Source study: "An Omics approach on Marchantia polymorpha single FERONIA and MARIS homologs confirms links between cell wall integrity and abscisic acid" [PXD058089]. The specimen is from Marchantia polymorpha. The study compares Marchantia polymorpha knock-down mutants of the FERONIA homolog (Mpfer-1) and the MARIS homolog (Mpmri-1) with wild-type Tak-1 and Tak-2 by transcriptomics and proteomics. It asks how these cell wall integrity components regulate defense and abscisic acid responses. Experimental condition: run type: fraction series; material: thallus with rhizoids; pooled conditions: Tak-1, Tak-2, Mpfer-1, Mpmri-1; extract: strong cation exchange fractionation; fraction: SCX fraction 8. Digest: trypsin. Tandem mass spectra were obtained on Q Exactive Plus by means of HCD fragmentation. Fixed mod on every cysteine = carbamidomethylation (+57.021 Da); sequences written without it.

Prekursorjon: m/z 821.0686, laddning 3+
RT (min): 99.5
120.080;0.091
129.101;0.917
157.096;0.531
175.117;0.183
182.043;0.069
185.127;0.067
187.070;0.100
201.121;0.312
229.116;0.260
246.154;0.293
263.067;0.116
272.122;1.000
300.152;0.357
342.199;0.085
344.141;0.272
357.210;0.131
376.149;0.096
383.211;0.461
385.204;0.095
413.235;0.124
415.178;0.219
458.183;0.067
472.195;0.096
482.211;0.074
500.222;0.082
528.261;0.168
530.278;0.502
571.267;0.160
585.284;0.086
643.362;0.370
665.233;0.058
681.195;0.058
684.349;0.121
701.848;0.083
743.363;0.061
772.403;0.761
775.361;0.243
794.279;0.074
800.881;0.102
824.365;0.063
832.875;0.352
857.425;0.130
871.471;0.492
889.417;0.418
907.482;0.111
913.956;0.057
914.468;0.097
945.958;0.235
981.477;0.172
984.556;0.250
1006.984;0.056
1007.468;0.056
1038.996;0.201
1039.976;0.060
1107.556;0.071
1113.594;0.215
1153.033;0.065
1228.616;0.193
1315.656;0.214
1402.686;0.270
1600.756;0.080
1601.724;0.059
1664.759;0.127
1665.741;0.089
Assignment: GVDLDALLDM[Oxidation]SSDELVELFHAR - 99%
Chemical formula: C106H169N27O38S | Precursor error: -0.1 ppm | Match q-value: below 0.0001 | Neutral mass: 2460.184 Da | Residues the ladder does not order: G1-V2
Fragment assignments:
120.08 → imm F
129.10 → a2
157.10 → b2
175.12 → y1
185.13 → int. AL
187.07 → int. DA
201.12 → int. DL-CO
229.12 → int. DL
246.15 → y2
263.07 → int. DM[Oxidation]
272.12 → b3
300.15 → int. LDA
342.20 → int. LLD
344.14 → int. DLD
357.21 → a4
376.15 → int. LDM[Oxidation]
383.21 → y3
385.20 → b4
413.24 → int. LDAL
415.18 → int. DLDA
530.28 → y4
571.27 → b6
643.36 → y5
684.35 → b7
701.85 → y12++
743.36 → y13-CH4SO++
772.40 → y6
775.36 → y13++
800.88 → y14-CH4SO++
824.37 → y14-NH3++
832.88 → y14++
871.47 → y7
889.42 → y15++
913.96 → y16-CH4SO++
945.96 → y16++
981.48 → y17++
984.56 → y8
1006.98 → y18-CH4SO++
1039.00 → y18++
1113.59 → y9
1153.03 → y20++
1228.62 → y10
1315.66 → y11
1402.69 → y12
1600.76 → y14-CH4SO